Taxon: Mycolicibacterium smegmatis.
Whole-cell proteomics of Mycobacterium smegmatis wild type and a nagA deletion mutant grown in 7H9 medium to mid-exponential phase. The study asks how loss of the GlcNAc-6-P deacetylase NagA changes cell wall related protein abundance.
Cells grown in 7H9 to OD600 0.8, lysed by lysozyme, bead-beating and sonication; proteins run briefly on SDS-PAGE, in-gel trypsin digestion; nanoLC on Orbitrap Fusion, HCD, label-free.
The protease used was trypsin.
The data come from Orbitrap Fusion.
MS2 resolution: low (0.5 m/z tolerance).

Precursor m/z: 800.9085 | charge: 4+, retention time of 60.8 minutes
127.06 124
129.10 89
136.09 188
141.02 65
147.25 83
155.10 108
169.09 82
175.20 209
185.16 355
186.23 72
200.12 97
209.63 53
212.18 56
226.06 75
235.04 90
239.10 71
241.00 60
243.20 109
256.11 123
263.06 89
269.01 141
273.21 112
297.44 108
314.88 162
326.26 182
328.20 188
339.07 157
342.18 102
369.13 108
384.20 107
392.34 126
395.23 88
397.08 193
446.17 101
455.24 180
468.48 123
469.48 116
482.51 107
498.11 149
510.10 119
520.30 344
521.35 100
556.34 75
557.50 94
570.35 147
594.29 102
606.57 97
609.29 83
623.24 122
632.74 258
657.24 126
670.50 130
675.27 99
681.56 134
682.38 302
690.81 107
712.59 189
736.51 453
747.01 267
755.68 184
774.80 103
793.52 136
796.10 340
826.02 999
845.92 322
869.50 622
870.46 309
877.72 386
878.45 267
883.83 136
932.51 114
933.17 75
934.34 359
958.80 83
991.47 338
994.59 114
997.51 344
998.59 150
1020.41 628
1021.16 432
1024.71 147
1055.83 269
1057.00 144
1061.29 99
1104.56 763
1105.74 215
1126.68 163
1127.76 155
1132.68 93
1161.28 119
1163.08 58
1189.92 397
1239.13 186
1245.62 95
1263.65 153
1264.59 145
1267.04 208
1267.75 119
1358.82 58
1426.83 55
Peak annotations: y1 +R = 175.20; y4 +VFV = 520.30; y7 +PHD = 869.50; y8 +K = 997.51; y9 +E = 1126.68; y10 +H = 1263.65; y13^2 +VEV = 796.10; y15^2 +LY = 934.34; y16^2 +D = 991.47; y17^2 +G = 1020.41; y18^2 +A = 1055.83; y19^2 +P = 1104.56; y19^3 = 736.51; y20^2 +G = 1132.68; y20^3 = 755.68; y21^2 +G = 1161.28; y22^2 +G = 1189.92; y23^3 +P = 826.02; y24^2 +G = 1267.04; b2 +LA = 185.16; b4 +AQ = 384.20; b6 +GE = 570.35; b12 = 994.59; y10-H2O = 1245.62; b3-NH3 = 239.10; b3 or y2-H2O = 256.11; y14^2 or y25^3 = 877.72; Imm-Y = 136.09; y4+i = 521.35; y7+i = 870.46; y8+i = 998.59; y10+i = 1264.59
Putative IDs:
#1 LAAQGEVGPGGGPAGDLYVEVHEKPHDVFVR (very high)
Modifications: none; Molecular formula: C143H218N40O44; Calculated monoisotopic mass: 3199.6051 Da; Mass error: -0.1 ppm; Observed mass: 3199.605 Da